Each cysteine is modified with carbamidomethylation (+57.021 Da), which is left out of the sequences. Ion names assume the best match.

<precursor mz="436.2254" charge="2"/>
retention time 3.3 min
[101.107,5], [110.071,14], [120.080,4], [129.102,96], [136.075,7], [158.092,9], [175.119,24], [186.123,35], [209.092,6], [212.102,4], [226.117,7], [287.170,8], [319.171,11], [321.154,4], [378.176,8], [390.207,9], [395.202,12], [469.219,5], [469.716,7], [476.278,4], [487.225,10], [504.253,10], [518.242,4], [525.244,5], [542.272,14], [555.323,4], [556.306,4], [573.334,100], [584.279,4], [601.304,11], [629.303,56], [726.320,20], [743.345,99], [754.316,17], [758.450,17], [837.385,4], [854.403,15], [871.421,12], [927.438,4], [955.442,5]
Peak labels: 175.12 y_1 | 395.20 y_3 | 542.27 y_4 | 629.30 y_5 | 743.35 y_6 | 158.09 y_1-NH3 | 321.15 y_2-NH3 | 378.18 y_3-NH3 | 525.24 y_4-NH3 | 726.32 y_6-NH3 | 226.12 b_2-NH3 | 101.11 a_1 | 120.08 Imm-F | 136.08 Imm-Y
Peptide: KNSFGYR (99%)
Molecular formula: C39H58N12O11
Theoretical neutral mass: 870.4348 Da
Error: +1.7 ppm
Bond coverage: 5 of 6
Precursor neutral mass: 870.436 Da
Stretches of unproven order: G5-Y6

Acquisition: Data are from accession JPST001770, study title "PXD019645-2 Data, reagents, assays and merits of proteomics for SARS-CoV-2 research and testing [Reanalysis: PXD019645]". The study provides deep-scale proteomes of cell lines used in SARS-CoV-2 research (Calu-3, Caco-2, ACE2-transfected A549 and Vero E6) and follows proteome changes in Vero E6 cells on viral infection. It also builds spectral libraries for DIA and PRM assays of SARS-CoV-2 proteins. Digestion: trypsin. Analysis was carried out on Orbitrap Fusion Lumos.